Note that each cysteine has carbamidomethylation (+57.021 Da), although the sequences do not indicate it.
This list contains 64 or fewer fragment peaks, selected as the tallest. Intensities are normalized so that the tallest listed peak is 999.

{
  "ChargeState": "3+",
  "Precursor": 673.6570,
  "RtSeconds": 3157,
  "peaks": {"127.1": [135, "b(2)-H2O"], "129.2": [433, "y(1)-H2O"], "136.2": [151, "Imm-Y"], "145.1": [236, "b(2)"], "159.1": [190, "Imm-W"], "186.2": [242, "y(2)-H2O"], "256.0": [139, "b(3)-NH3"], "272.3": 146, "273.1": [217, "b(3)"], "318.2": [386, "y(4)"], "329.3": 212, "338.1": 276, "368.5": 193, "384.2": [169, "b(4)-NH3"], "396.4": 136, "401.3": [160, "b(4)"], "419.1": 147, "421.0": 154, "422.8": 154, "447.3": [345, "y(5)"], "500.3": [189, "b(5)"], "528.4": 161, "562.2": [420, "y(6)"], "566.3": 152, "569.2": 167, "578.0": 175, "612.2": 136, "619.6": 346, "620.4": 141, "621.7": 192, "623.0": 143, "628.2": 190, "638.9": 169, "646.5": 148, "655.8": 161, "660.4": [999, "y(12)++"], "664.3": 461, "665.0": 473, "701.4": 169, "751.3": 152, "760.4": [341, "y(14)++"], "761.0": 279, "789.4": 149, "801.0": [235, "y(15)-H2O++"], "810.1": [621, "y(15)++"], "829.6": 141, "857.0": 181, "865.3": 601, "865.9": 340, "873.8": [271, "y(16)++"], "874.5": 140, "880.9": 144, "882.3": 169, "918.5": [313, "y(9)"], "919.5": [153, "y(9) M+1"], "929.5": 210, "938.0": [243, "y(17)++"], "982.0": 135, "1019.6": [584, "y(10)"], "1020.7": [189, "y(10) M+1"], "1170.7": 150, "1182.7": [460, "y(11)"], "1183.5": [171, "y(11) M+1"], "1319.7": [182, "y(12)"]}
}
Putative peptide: SGQQVTVHYTGWLDEGGGK
Probability: 0.99
Lower-ranked matches: none
Mods: none
Precursor error: -0.1 ppm
Matched intensity: 52%
Bond coverage: 11 of 18
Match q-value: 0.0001
Protein's organism: Methylorubrum extorquens
Residues whose order the peaks leave open: S1-G2, T6-V7, G11-L13, G16-K19

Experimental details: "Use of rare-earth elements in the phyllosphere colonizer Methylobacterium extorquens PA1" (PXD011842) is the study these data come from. Taxon: Methylorubrum extorquens PA1. Sample details: strain: PA1; material: bacterial cells; setting: in planta (Arabidopsis thaliana phyllosphere). Enzyme: trypsin. Peptides were fragmented with HCD and the spectra were recorded on Orbitrap Fusion. The fragment scans are low resolution (about ±0.5 m/z).